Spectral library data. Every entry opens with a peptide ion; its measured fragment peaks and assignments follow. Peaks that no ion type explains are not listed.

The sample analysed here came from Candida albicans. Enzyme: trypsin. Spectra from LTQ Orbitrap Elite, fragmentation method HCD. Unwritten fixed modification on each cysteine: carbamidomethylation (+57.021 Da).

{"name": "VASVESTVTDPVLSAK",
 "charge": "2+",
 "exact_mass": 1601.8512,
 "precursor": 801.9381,
 "mz": [102.056, 129.103, 130.087, 143.119, 147.114, 171.114, 201.124, 218.151, 240.136, 258.146, 305.184, 316.153, 339.206, 387.192, 418.269, 614.392, 830.468, 929.539, 1030.591, 1117.618, 1246.663],
 "intensity": [1654, 8025, 2902, 3424, 5893, 8835, 1763, 1861, 7872, 5907, 3622, 2314, 2279, 1473, 2721, 9999, 5046, 3063, 1789, 4865, 3279],
 "annotation": ["imm(E)", "y1-H2O", "y1-NH3", "a2", "y1", "b2", "y2-NH3", "y2", "b3-H2O", "b3", "y3", "int(SVE)", "b4-H2O", "int(ASVE)", "y4", "y6", "y8", "y9", "y10", "y11", "y12"]}
Confidence in the match: 99%